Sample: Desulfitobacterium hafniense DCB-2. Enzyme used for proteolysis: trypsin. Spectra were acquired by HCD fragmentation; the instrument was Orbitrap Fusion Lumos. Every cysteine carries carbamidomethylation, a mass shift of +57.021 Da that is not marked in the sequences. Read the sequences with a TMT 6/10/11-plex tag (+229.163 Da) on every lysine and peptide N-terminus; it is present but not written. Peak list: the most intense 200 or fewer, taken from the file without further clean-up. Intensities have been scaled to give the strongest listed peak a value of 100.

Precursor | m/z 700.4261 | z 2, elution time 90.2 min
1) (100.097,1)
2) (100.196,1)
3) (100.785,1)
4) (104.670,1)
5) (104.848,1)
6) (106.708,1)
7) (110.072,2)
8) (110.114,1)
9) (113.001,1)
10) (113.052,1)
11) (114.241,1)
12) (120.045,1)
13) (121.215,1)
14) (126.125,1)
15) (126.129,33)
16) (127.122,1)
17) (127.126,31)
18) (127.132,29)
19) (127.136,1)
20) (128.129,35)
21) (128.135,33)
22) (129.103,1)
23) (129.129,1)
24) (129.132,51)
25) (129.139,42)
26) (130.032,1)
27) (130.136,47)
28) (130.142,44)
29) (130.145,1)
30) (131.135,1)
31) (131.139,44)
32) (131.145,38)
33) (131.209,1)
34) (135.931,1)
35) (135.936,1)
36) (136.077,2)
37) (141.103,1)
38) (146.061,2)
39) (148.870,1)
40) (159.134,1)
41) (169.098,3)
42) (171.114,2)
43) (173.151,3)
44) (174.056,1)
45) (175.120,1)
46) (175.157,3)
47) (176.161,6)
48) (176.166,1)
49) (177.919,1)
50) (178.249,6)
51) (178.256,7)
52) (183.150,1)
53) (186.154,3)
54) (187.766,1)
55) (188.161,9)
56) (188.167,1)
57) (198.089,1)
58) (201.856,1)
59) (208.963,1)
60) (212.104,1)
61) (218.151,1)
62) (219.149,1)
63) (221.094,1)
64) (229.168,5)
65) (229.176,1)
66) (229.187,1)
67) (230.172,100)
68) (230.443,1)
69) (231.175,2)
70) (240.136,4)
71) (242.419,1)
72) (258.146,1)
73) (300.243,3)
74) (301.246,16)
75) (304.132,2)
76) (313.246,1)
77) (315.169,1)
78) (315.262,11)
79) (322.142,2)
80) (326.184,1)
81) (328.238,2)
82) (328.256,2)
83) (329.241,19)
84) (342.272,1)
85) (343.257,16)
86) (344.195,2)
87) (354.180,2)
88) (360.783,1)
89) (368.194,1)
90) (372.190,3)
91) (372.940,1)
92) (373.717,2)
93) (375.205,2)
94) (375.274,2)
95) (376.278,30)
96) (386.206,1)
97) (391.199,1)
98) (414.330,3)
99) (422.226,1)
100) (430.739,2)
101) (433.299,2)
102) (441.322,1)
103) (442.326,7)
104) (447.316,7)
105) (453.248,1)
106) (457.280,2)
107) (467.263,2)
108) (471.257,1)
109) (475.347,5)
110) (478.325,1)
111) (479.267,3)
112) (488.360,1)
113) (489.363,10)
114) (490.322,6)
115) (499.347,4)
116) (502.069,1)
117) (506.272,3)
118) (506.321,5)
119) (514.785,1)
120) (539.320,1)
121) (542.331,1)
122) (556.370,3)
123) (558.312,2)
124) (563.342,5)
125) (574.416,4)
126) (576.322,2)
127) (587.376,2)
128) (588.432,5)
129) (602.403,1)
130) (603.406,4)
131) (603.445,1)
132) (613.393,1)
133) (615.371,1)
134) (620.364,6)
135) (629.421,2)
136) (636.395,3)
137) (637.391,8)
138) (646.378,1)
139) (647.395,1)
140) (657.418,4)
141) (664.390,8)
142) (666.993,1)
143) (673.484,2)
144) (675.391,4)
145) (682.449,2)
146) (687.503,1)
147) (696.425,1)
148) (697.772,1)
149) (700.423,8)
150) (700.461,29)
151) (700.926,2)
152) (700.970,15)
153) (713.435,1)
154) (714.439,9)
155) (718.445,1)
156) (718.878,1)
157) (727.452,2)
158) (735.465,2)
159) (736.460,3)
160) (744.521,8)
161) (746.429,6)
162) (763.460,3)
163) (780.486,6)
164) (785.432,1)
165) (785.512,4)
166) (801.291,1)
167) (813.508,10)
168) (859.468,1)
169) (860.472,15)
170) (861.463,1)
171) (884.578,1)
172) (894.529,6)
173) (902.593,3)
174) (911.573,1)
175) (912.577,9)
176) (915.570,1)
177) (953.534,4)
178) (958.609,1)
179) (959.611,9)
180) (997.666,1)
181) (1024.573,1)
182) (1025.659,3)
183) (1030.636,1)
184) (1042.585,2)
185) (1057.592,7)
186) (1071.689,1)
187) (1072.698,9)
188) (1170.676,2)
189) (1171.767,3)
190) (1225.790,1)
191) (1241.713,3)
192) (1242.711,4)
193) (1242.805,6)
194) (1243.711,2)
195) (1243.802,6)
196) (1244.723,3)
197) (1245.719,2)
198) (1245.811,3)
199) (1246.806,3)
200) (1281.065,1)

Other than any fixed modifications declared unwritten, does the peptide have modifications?
Yes. Mods: oxidation to kynurenine on W6.

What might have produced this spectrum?
IYGTVW(kyn)AK - 0.90

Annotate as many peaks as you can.
reporter: 126.125
reporter: 126.129
reporter: 127.122
reporter: 127.126
reporter: 127.132
reporter: 127.136
reporter: 128.129
reporter: 128.135
reporter: 129.129
reporter: 129.132
reporter: 129.139
reporter: 130.136
reporter: 130.142
reporter: 130.145
reporter: 131.135
reporter: 131.139
reporter: 131.145
Y immonium: 136.077
intact tag: 230.172
intact tag+i: 231.175
GTV-H2O internal: 240.136
GTV internal: 258.146
YGT-H2O internal: 304.132
a1: 315.262
YGT internal: 322.142
b1: 343.257
y1: 376.278
TVW(kyn) internal: 391.199
y2: 447.316
a2: 478.325
b2: 506.321
b3: 563.342
y3-NH3: 620.364
a4: 636.395
y3: 637.391
b4-H2O: 646.378
b4: 664.390
precursor²⁺: 700.423
precursor²⁺+i: 700.926
y4-H2O: 718.445
a5: 735.465
y4: 736.460
b5: 763.460
y6: 894.529
b6: 953.534
b7: 1024.573
y7: 1057.592

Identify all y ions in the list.
y1, y2, y3, y4, y6 and y7.

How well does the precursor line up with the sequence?
Referenced to the computed m/z of 700.4211, the error is +7.1 ppm.

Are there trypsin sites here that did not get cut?
Count: 0.

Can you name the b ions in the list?
b1, b2, b3, b4, b5, b6 and b7.